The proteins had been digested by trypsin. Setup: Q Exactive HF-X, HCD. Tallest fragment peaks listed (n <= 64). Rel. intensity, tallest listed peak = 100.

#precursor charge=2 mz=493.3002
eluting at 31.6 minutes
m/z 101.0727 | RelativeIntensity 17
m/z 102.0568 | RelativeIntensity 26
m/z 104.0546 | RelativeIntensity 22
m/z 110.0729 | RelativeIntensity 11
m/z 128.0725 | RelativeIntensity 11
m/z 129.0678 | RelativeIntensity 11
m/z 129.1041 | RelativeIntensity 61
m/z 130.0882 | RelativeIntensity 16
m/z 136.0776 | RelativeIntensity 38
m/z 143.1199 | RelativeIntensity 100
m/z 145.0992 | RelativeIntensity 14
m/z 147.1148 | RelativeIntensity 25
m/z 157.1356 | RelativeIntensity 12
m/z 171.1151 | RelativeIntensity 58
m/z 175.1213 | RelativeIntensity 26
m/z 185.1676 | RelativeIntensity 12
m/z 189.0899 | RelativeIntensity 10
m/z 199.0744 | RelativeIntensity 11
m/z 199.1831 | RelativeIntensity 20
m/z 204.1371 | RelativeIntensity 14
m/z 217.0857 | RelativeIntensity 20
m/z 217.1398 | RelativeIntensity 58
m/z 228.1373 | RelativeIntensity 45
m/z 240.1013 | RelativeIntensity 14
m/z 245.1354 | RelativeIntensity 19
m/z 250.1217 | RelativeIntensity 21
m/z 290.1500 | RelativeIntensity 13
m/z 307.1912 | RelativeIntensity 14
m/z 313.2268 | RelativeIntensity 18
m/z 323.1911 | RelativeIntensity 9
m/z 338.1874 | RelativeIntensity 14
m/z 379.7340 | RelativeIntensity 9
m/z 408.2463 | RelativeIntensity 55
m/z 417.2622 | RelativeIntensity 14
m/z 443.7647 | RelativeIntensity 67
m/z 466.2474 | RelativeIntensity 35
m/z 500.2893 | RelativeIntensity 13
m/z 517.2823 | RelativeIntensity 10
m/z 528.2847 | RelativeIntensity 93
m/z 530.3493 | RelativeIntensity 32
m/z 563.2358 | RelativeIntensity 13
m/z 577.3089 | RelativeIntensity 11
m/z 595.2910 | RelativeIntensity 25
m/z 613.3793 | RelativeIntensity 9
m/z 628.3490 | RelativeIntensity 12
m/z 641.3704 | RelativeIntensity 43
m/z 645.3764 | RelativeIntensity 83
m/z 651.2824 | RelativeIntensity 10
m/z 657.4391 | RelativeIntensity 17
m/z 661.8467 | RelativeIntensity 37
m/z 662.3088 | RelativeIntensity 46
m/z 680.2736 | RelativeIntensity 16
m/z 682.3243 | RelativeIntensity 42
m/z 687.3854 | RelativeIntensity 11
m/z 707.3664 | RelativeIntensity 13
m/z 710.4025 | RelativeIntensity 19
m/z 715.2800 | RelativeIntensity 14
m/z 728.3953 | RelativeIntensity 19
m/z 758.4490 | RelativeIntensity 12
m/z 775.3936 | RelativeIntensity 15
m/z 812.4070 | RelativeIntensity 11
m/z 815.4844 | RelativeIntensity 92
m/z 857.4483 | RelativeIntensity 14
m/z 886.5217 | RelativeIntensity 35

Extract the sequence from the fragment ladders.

Neutral precursor mass: 984.586 Da, from m/z 493.3002 at charge 2+.

y ions read from the C-terminal end; the starting point is water plus a proton (19.018):
y1 147.1148: +128.0970 = K
y3 417.2622: +270.1474 = a gap (could be N + R, in either order)
y4 530.3493: +113.0871 = L/I
y5 645.3764: +115.0271 = D
y7 815.4844: +170.1080 = a gap (could be A + V, or G + L/I, in either order)
y8 886.5217: +71.0373 = A
What remains between the final y ion and the whole peptide (MH+)? 99.07 = V

From a start of one proton (1.007), the b ions read from the N-terminal end:
b2 171.1151: +170.1078 = a gap (could be A + V, or G + L/I, in either order)
b3 228.1373: +57.0222 = G

Between the cleavages of b 228.1373 and y 645.3764, by the precursor mass: 113.09 = L/I

Sequence with mass gaps: VAGLDL[270.1474]K. Mass does not tell L from I, so L stands for either.

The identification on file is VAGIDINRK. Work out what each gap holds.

270.1474 = NR (calculated 270.144)
Total: 984.572 Da calculated, 984.586 Da from the precursor.

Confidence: 99%
Peak assignments:
- 129.10: y1-18
- 130.09: y1-17
- 143.12: a2
- 147.11: y1
- 171.12: b2
- 228.14: b3
- 323.19: y5^2+
- 379.73: y6^2+
- 408.25: y7^2+
- 417.26: y3
- 443.76: y8^2+
- 530.35: y4
- 628.35: y5-17
- 645.38: y5
- 815.48: y7
- 886.52: y8